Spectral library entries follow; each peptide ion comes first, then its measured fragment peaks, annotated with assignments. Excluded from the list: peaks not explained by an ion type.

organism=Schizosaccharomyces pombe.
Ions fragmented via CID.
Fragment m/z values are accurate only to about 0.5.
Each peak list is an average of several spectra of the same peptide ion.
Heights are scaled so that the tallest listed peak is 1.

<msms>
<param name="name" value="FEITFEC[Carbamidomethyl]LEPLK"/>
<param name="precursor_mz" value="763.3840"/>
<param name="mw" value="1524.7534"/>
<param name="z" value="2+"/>
<masses>249.10 277.20 357.30 390.10 486.40 491.30 625.50 638.30 754.40 888.40 889.50 909.40 927.50 1022.50 1035.50 1036.40 1040.50 1136.50 1137.60 1169.30 1170.40 1249.50 1379.60</masses>
<heights>0.16 0.27 0.70 0.15 0.56 0.16 0.19 0.15 0.39 0.74 0.21 0.22 0.19 0.28 0.61 0.15 0.60 1.00 0.17 0.86 0.18 0.61 0.21</heights>
<ann>"a_2+" "b_2+" "y_3+" "b_3+" "y_4+" "b_4+" "y_10++" "b_5+" "p-H2O++" "y_7+" "y_7+ isotope" "b_7-H2O+" "b_7+" "b_8-H2O+" "y_8+" "y_8+ isotope" "b_8+" "y_9+" "y_9+ isotope" "b_9+" "b_9+ isotope" "y_10+" "b_11+"</ann>
</msms>
Chance of being right: 98%

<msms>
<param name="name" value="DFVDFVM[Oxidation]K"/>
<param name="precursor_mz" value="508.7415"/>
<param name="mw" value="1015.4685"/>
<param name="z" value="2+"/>
<masses>235.10 263.10 294.10 344.20 362.20 377.70 393.20 451.40 477.20 478.30 499.70 540.40 624.30 655.30 656.40 723.40 754.30 755.40 870.30</masses>
<heights>0.38 0.36 0.03 0.03 0.14 0.04 0.04 0.02 0.05 0.01 0.27 0.08 0.03 0.73 0.06 0.03 1.00 0.08 0.06</heights>
<ann>"a_2+" "b_2+" "y_2+" "b_3-H2O+" "b_3+" "y_6++" "y_3+" "y_7++" "b_4+" "b_4+ isotope" "p-H2O++" "y_4+" "b_5+" "y_5+" "y_5+ isotope" "b_6+" "y_6+" "y_6+ isotope" "b_7+"</ann>
</msms>
Chance of being right: 99%

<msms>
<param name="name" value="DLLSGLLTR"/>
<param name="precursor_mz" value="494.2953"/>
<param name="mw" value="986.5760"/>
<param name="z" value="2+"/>
<masses>201.10 229.10 276.20 342.20 380.20 389.30 390.30 429.30 458.30 485.40 502.40 559.40 581.30 599.30 628.50 646.40 694.40 712.50 759.50 760.50 813.60</masses>
<heights>0.20 0.34 0.20 0.23 0.11 0.21 0.03 0.19 0.06 0.83 0.04 0.35 0.05 0.17 0.04 1.00 0.05 0.17 0.70 0.04 0.07</heights>
<ann>"a_2+" "b_2+" "y_2+" "b_3+" "y_7++" "y_3+" "y_3+ isotope" "b_4+" "a_5+" "p-H2O++" "y_4+" "y_5+" "b_6-H2O+" "b_6+" "y_6-H2O+" "y_6+" "b_7-H2O+" "b_7+" "y_7+" "y_7+ isotope" "b_8+"</ann>
</msms>
Chance of being right: 99%

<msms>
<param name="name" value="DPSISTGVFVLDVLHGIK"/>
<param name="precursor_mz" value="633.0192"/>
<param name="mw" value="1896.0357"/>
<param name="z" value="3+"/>
<masses>213.10 282.10 395.20 396.30 413.20 454.30 500.30 502.50 556.60 567.40 571.00 595.00 649.10 666.50 699.60 734.10 743.10 781.50 782.50 799.70 834.20 843.20 894.50 895.60 1003.50</masses>
<heights>0.04 0.12 0.08 0.01 0.02 0.02 0.02 0.08 0.21 0.04 0.02 0.10 0.05 0.02 0.10 0.03 1.00 0.04 0.02 0.20 0.21 0.29 0.03 0.01 0.04</heights>
<ann>"b_2+" "b_3-H2O+" "b_4-H2O+" "b_4-H2O+ isotope" "b_4+" "y_4+" "b_5+" "b_10++" "y_16-H2O+++" "y_5+" "y_10++" "y_17+++" "y_12++" "y_6+" "y_13++" "y_14-H2O++" "y_14++" "y_7+" "y_7+ isotope" "y_15++" "y_16-H2O++" "y_16++" "y_8+" "y_8+ isotope" "b_10+"</ann>
</msms>
Chance of being right: 99%

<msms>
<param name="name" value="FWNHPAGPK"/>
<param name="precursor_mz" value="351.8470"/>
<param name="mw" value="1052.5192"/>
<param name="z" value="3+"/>
<masses>120.00 147.10 235.20 293.10 301.20 303.50 334.10 345.90 360.70 445.30 448.20 453.70 454.40 469.20 585.20 586.30</masses>
<heights>0.17 0.04 0.82 0.10 0.09 0.10 0.37 0.27 1.00 0.21 0.03 0.59 0.25 0.36 0.15 0.05</heights>
<ann>"immonium F" "y_1+" "y_5++" "b_4++" "y_3+" "y_6++" "b_2+" "p-H2O+++" "y_7++" "b_8-H2O++ or y_8-NH3++" "b_3+" "y_8++" "b_8++" "y_5+" "b_4+" "b_4+ isotope"</ann>
</msms>
Chance of being right: 99%